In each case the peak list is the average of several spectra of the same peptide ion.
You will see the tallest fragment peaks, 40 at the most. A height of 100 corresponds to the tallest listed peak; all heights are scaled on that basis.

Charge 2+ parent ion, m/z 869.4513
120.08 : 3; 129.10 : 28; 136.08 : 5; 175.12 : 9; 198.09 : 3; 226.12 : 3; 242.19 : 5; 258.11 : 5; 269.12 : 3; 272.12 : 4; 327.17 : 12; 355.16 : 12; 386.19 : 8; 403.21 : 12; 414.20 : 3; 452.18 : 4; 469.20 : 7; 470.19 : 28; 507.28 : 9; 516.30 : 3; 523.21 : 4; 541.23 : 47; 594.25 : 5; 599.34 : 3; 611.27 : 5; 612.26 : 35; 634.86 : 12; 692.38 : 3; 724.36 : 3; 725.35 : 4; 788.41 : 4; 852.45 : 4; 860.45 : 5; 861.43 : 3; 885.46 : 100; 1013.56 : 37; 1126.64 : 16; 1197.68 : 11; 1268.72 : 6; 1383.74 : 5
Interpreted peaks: y1 +R (175.12); y3 +PM (403.21); y4 +L (516.30); y7 +GNT (788.41); y8 +P (885.46); y9 +K (1013.56); y9^2+ (507.28); y10 +I (1126.64); y11 +A (1197.68); y11^2+ (599.34); y12 +A (1268.72); y12^2+ (634.86); y13 +D (1383.74); y13^2+ (692.38); b4 (355.16); b5 +D (470.19); b6 +A (541.23); b7 +A (612.26); b8 +I (725.35); y3-17 (386.19); b5-18 (452.18); b6-18 (523.21); b7-18 (594.25); a4 (327.17); precursor-18^2+ (860.45); internal IK (242.19); internal DAA (258.11); internal PGN (269.12); internal GVD (272.12)
Suggested sequence: Q(-17.03)SGVDAAIKPGNTLPMR (confidence 0.99)
Mods: cyclisation to pyroglutamate on Q1; Monoisotopic mass: 1736.8880 Da; Matched intensity: 86%; Bonds covered: 10 of 16

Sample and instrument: The specimen is from Escherichia coli. Acquired with HCD fragmentation.